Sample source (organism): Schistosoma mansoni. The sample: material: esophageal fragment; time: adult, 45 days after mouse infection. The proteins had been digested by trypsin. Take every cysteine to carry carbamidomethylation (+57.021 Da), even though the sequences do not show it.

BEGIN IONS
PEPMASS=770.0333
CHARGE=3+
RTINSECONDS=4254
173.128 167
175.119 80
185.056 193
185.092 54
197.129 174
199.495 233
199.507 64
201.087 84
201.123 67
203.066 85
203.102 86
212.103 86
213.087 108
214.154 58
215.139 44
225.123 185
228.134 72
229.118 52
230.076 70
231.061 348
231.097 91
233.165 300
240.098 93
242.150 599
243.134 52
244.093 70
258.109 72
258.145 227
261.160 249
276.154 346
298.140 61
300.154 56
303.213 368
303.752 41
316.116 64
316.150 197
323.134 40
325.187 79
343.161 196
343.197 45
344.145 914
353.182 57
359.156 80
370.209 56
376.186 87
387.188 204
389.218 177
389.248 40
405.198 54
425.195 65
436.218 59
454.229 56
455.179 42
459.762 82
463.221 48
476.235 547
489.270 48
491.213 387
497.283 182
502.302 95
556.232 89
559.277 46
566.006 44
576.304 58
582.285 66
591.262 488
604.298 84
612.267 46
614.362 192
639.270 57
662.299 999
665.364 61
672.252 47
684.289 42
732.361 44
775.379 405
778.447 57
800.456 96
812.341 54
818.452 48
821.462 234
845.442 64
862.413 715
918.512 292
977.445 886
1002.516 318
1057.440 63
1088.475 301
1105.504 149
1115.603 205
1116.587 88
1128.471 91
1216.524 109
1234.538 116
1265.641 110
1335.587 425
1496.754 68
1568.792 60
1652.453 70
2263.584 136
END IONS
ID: N[Deamidated]DLFLQLQTEQDSLADAEEK [0.98]
Modified residues: deamidation on N1
Intensity explained: 68%
Bond coverage: 17 of 19
Assignments:
276.154,y2
405.198,y3
203.102,y3²⁺
476.235,y4
591.262,y5
662.299,y6
775.379,y7
862.413,y8
977.445,y9
1105.504,y10
1234.538,y11
1335.587,y12
231.061,b2
344.145,b3
491.213,b4
604.298,b5
732.361,b6
845.442,b7
258.145,y2-H2O
387.188,y3-H2O
1088.475,y10-NH3
1216.524,y11-H2O
203.066,a2
316.150,a3
463.221,a4
576.304,a5
173.128,int(SL-CO)
201.087,int(AE)
201.123,int(SL)
213.087,int(TE-H2O)
214.154,int(LQ-CO)
229.118,int(DL)
231.097,int(TE)
233.165,int(LF-CO)
240.098,int(EQ-H2O)
242.150,int(LQ)
244.093,int(QD)
258.109,int(EQ)
261.160,int(LF)
300.154,int(LAD)
316.116,int(DAE)
325.187,int(LQT-H2O)
343.197,int(LQT)
359.156,int(QTE)
370.209,int(QLQ)
376.186,int(DLF)
389.218,int(FLQ)
489.270,int(DLFL)
502.302,int(LFLQ)